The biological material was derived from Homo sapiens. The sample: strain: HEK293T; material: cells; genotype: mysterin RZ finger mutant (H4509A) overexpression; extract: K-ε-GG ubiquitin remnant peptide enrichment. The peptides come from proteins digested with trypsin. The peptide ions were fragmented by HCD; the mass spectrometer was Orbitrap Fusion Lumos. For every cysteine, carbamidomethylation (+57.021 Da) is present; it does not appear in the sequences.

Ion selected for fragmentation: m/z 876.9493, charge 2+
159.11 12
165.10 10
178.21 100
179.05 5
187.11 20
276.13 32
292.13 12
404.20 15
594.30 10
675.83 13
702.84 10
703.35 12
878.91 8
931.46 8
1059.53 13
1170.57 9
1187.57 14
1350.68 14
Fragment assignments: 276.13 -> b2, 404.20 -> b3, 594.30 -> b9++, 675.83 -> b10++, 703.35 -> b5, 931.46 -> b7, 1059.53 -> b8, 1170.57 -> b9-NH3, 1187.57 -> b9
Candidate peptides:
* FQQGK[+114.0429]DLQQYVSVV - near certain, 99%
Elemental formula: C78H121N21O25 | Monoisotopic mass: 1751.8842 Da | Precursor mass error: -0.1 ppm | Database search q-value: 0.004 | Protein match: E3 ubiquitin-protein ligase RNF213 (RNF213, Q63HN8) | Taxon: Homo sapiens | Specificity: one end was not made by the enzyme | Residues the ladder does not order: F1-Q2, G4-K5, D6-L7, V11-V14